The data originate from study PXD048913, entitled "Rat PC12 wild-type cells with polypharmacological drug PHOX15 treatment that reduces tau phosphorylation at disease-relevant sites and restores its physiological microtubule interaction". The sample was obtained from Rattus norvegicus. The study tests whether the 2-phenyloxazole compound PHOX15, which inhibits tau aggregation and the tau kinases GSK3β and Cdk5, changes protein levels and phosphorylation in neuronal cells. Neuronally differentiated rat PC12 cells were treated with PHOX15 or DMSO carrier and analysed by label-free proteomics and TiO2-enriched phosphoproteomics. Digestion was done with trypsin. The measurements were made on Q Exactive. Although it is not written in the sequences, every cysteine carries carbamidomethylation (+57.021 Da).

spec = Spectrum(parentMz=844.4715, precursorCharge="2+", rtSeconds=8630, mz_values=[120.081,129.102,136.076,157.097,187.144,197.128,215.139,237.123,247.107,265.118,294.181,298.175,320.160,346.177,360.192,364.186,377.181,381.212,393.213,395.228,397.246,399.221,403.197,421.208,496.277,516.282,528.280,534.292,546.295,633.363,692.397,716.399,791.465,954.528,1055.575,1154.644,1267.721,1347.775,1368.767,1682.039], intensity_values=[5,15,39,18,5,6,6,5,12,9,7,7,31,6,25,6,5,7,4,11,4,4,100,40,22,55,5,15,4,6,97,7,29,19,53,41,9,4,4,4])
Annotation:
294.181 → y2
395.228 → y3
496.277 → y4
692.397 → y6
791.465 → y7
954.528 → y8
1055.575 → y9
1154.644 → y10
129.102 → y1-H2O
360.192 → b3-H2O
197.128 → internal VP
237.123 → internal YT-CO
247.107 → internal YT-H2O
265.118 → internal YT
298.175 → internal PVT
346.177 → internal VTY-H2O
364.186 → internal VTY
397.246 → internal VPVT
399.221 → internal PVTT
546.295 → internal PVTTF
120.081 → F immonium
136.076 → Y immonium
Likeliest peptide: LYTRVTYVPVTTFK
Confidence in the match: 98%
Monoisotopic mass: 1686.9345 Da
Error: -3.6 ppm
Intensity explained: 57%
Cleavages seen: 8 of 13
Precursor neutral mass: 1686.928 Da